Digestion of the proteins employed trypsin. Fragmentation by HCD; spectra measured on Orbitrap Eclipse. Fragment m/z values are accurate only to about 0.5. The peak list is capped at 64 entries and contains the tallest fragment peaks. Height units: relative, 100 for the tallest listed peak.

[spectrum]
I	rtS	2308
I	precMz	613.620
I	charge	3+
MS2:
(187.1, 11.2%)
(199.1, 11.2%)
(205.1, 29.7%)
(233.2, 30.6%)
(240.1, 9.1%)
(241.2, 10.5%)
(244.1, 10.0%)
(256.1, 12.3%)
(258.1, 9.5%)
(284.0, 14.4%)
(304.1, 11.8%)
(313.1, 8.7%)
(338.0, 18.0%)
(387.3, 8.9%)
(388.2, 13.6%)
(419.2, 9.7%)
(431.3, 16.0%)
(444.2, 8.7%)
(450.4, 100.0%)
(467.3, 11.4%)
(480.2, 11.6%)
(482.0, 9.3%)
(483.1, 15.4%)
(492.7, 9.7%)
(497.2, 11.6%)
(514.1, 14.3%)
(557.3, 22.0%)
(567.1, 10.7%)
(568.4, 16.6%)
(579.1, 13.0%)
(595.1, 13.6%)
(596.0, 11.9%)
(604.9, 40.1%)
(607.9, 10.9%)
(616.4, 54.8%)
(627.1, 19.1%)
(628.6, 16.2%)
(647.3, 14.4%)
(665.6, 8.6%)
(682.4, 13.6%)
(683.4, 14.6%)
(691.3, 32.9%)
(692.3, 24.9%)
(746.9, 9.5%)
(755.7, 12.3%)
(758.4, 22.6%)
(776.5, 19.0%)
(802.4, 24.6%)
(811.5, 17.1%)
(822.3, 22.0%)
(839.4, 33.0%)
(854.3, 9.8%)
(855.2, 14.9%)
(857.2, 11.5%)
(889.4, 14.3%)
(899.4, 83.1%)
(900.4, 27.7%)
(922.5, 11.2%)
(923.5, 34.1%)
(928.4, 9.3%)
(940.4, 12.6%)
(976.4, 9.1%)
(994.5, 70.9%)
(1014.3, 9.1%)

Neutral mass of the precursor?
Neutral mass = 3 × (m/z − 1.00728) = 1837.838 Da.

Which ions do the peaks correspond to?
y3 = 431.3 | y5 = 616.4 | y6 = 802.4 | y7 = 899.4 | y7++ = 450.4 | b5 = 497.2 | b6 = 568.4 | b8 = 682.4 | b9 = 811.5 | b10 = 940.4 | b2-NH3 = 241.2 | b10-H2O = 922.5 | y7 iso1 = 900.4

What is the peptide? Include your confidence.
1. QEAPAAGGEEPWGQQQR, 0.99

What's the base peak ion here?
At m/z 450.4: y7++, corresponding to the last 7 residues (PWGQQQR), charge 2+.

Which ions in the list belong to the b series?
b5, b6, b8, b9 and b10.